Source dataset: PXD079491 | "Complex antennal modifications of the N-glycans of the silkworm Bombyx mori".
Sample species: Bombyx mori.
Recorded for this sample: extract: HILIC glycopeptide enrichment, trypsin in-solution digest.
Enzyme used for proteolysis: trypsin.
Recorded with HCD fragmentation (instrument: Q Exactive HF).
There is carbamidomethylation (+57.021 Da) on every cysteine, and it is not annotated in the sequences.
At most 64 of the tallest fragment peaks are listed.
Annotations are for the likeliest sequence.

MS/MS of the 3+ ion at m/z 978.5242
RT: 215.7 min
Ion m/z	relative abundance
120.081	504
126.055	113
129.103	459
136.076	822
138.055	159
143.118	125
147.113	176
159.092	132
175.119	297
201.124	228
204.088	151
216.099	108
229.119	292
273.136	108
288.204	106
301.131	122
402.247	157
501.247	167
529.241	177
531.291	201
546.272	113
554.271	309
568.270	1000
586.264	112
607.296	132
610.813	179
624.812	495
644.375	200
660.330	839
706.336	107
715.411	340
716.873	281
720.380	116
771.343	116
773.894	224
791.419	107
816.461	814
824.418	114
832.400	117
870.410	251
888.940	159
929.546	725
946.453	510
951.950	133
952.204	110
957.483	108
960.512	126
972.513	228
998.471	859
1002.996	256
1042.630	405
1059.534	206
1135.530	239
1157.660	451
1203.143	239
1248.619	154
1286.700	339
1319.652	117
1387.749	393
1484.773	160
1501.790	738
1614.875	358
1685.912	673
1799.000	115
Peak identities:
175.119,y1 +R
288.204,y2 +L
402.247,y3 +N
531.291,y4 +E
644.375,y5 +I
715.411,y6 +A
816.461,y7 +T
929.546,y8 +I
1042.630,y9 +I
1157.660,y10 +D
1286.700,y11 +E
1387.749,y12 +T
1501.790,y13 +N
1614.875,y14 +I
1685.912,y15 +A
1799.000,y16 +I
1203.143,y23++
229.119,b2 +VE
529.241,b4 +YH
586.264,b5 +G
771.343,b8 +GAG
870.410,b9 +V
998.471,b10 +Q
1135.530,b11 +H
568.270,b11++
1248.619,b12 +I
624.812,b12++
1319.652,b13 +A
660.330,b13++
716.873,b14++ +I
773.894,b15++ +N
824.418,b16++ +T
888.940,b17++ +E
946.453,b18++ +D
1002.996,b19++ +I
1059.534,b20++ +I
1484.773,y13-NH3
201.124,a2
501.247,a4
972.513,prec-H2O+++
216.099,internal NT
273.136,internal YH-CO
301.131,internal YH
136.076,imm(Y)
Candidates:
#1 VEYHGGAGVQHIAINTEDIITAIENLR (high)
Modifications: none; Formula: C128H205N37O42; Precursor error: +15.8 ppm; Intensity explained: 81%; Backbone bonds with an ion: 22 of 26; Species: Bombyx mori; Precursor neutral mass: 2932.551 Da; Order taken from the database: V1-E2, Y3-H4, G6-G8